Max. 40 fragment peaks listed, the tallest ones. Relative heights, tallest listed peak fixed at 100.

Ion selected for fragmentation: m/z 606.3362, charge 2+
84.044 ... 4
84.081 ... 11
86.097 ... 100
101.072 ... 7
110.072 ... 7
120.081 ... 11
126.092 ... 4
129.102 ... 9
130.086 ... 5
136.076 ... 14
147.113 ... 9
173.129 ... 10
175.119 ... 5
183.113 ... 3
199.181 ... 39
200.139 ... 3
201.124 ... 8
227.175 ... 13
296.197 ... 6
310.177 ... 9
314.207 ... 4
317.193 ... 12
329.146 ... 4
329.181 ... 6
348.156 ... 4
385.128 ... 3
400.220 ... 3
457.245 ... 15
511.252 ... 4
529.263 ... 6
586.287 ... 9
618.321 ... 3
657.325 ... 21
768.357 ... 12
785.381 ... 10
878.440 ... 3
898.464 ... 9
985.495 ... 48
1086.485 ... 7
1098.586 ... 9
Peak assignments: [(147.113, "y1 +K"), (310.177, "y2 +Y"), (457.245, "y3 +F"), (586.287, "y4 +E"), (657.325, "y5 +A"), (785.381, "y6 +Q"), (898.464, "y7 +L"), (985.495, "y8 +S"), (1098.586, "y9 +L"), (227.175, "b2 +IL"), (314.207, "b3 +S"), (129.102, "y1-H2O"), (130.086, "y1-NH3"), (768.357, "y6-NH3"), (296.197, "b3-H2O"), (199.181, "a2"), (173.129, "internal-LS-CO"), (183.113, "internal-LS-H2O"), (201.124, "internal-LS"), (329.146, "internal-QAE"), (329.181, "internal-SLQ"), (348.156, "internal-AEF"), (400.220, "internal-SLQA"), (84.044, "imm(E-H2O)"), (84.081, "imm(K-NH3)"), (86.097, "imm(L/I)"), (101.072, "imm(Q)"), (120.081, "imm(F)"), (136.076, "imm(Y)")]
Proposed peptide: ILSLQAEFYK
Confidence in the match: 99%
Alternatives: none
PTMs: none
Calculated monoisotopic mass: 1210.6598 Da
Explained intensity: 88%
Cleavages seen: 9 of 9
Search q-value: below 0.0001
Stretches of unproven order: none

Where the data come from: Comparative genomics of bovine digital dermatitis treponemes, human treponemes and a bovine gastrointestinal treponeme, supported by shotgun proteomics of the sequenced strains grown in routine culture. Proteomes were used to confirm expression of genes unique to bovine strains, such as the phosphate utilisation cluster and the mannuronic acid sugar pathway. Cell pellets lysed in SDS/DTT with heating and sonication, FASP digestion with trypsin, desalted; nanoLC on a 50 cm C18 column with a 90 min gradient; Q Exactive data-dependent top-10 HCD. The sample: organism: Treponema phagedenis; material: cell pellet. The proteins underwent trypsin digestion. The mass spectrometer was Q Exactive.